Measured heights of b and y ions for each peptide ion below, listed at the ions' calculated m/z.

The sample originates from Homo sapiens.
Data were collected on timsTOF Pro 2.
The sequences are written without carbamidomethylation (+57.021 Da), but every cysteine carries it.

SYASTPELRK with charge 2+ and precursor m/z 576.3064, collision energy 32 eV
322.140 96 b3
416.298 59 y3
545.341 75 y4
642.393 52 y5
743.441 51 y6
830.473 100 y7
901.510 74 y8

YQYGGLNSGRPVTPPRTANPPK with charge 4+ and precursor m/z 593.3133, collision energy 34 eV
244.166 43 y2
292.129 78 b2
341.218 56 y3
455.193 22 b3
489.280 59 y9^2+
627.346 42 y6
787.942 69 y15^2+
844.963 37 y16^2+
880.500 46 y8
901.505 52 y17^2+
930.016 100 y18^2+
958.492 73 b18^2+
958.527 83 y19^2+
977.553 23 y9
1078.600 28 y10
1112.567 33 b21^2+
1274.722 28 y12

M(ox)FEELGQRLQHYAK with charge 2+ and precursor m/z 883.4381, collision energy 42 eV
518.272 82 y4
666.280 65 b5
851.360 65 b7
915.516 100 y7
1007.461 62 b8
1248.604 57 b10

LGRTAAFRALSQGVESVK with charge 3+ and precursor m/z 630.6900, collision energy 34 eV
246.181 19 y2
333.213 34 y3
428.262 15 b4
437.256 21 b8^2+
462.256 32 y4
499.299 26 b5
561.324 20 y5
618.346 25 y6
636.862 17 b12^2+
665.373 100 b13^2+
714.907 39 b14^2+
717.404 16 b7
779.428 35 b15^2+
782.428 22 y15^2+
822.944 78 b16^2+
833.436 22 y8
872.479 85 b17^2+
873.505 24 b8
946.520 16 y9
1017.557 16 y10
1057.626 9 b10
1320.727 14 y12

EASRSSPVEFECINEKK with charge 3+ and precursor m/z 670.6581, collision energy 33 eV
444.220 50 b4
472.228 13 b9^2+
518.293 55 y4
534.263 68 y8^2+
545.762 7 b10^2+
618.284 73 b6
631.377 100 y5
791.408 54 y6
814.405 40 b8
920.451 61 y7
943.448 40 b9
1067.519 72 y8
1090.516 38 b10
1196.562 56 y9
1219.559 28 b11
1379.590 63 b12

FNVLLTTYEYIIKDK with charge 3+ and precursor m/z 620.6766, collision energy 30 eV
262.119 37 b2
262.140 26 y2
361.187 27 b3
390.235 21 y3
390.237 36 y6^2+
474.271 20 b4
503.319 36 y4
536.290 34 y8^2+
586.814 37 y9^2+
587.355 16 b5
616.403 15 y5
637.337 100 y10^2+
693.879 63 y11^2+
750.421 75 y12^2+
779.466 43 y6
789.451 17 b7
799.945 37 b13^2+
799.956 48 y13^2+
856.977 38 y14^2+
857.459 27 b14^2+
908.509 17 y7
1071.572 15 y8
1081.556 8 b9
1172.620 27 y9
1273.667 25 y10

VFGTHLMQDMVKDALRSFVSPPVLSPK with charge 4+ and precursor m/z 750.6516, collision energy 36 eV
244.166 75 y2
331.198 51 y3
405.213 68 b4
412.747 75 y8^2+
515.245 47 b9^2+
542.272 49 b5
630.299 34 b11^2+
640.403 40 y6
737.456 44 y7
749.443 60 y14^2+
786.397 43 b7
787.379 63 b14^2+
806.956 70 y15^2+
824.488 42 y8
871.004 46 y16^2+
920.538 91 y17^2+
986.058 66 y18^2+
1043.572 41 y19^2+
1088.556 66 b19^2+
1160.523 44 b10
1173.121 100 y21^2+
1259.591 15 b11

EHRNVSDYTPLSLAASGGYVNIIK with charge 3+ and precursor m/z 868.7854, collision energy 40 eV
373.281 61 y3
375.231 49 y6^2+
487.324 67 y4
551.749 85 b9^2+
586.392 39 y5
700.334 60 b12^2+
749.456 37 y6
751.932 86 y15^2+
756.876 54 b13^2+
792.394 39 b14^2+
806.477 53 y7
827.913 60 b15^2+
863.499 25 y8
871.429 100 b16^2+
950.531 58 y9
985.017 75 y19^2+
1001.444 43 b8
1021.568 72 y10
1034.552 52 y20^2+
1092.605 56 y11
1102.491 64 b9
1205.689 7 y12
1292.721 15 y13
1603.905 34 y16

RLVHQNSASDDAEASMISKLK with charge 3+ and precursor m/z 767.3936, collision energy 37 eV
317.693 100 b5^2+
369.261 59 b3
418.230 92 b7^2+
453.749 78 b8^2+
497.265 96 b9^2+
503.784 73 y9^2+
506.320 68 b4
554.778 65 b10^2+
588.408 41 y5
612.292 78 b11^2+
634.378 47 b5
647.810 58 b12^2+
697.845 52 y13^2+
712.332 45 b13^2+
719.448 54 y6
733.364 75 y14^2+
791.366 52 b15^2+
806.480 32 y7
877.518 60 y8
906.490 57 b8
966.460 48 y18^2+
993.522 88 b9
1006.560 44 y9
1072.536 56 y20^2+
1077.597 43 y10
1223.576 43 b11
1394.683 44 y13

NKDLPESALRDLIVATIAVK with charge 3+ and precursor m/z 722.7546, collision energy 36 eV
243.145 44 b2
246.181 36 y2
317.218 40 y3
358.172 35 b3
430.302 46 y4
471.256 72 b4
531.350 37 y5
568.309 23 b5
602.387 37 y6
656.422 52 y12^2+
676.862 50 b12^2+
691.940 49 y13^2+
697.352 36 b6
701.456 4 y7
733.404 32 b13^2+
782.938 97 b14^2+
784.384 51 b7
799.977 46 y15^2+
848.504 100 y16^2+
868.981 42 b16^2+
905.046 53 y17^2+
927.624 22 y9
961.041 68 b18^2+
962.559 54 y18^2+
1010.576 30 b19^2+
1042.651 42 y10
1564.869 12 b14

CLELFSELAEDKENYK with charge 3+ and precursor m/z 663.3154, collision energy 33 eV
274.122 49 b2
310.176 14 y2
341.182 16 y5^2+
403.165 44 b3
424.219 10 y3
498.735 17 y8^2+
516.249 35 b4
553.262 9 y4
555.277 21 y9^2+
619.799 9 y10^2+
663.315 60 y11^2+
663.317 87 b5
681.357 14 y5
736.849 100 y12^2+
750.349 8 b6
793.391 35 y13^2+
796.384 12 y6
857.912 83 y14^2+
879.392 8 b7
914.454 11 y15^2+
921.417 9 b15^2+
925.426 13 y7
992.476 10 b8
996.463 17 y8
1063.513 9 b9
1109.547 14 y9
1238.590 7 y10
1325.622 17 y11
1472.690 13 y12

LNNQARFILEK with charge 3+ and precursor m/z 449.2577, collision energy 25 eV
228.134 32 b2
276.155 25 y2
389.239 28 y3
403.250 36 y6^2+
502.324 19 y4
502.798 25 y8^2+
535.809 9 b9^2+
559.819 34 y9^2+
600.330 26 b10^2+
616.841 100 y10^2+
649.392 33 y5
697.374 22 b6
805.493 26 y6
844.442 26 b7
876.530 24 y7
957.526 22 b8
1004.589 18 y8

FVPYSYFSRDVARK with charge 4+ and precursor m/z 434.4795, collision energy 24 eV
507.260 100 b4
571.309 82 y9^2+
614.825 72 y10^2+
696.357 77 y11^2+
978.548 49 y8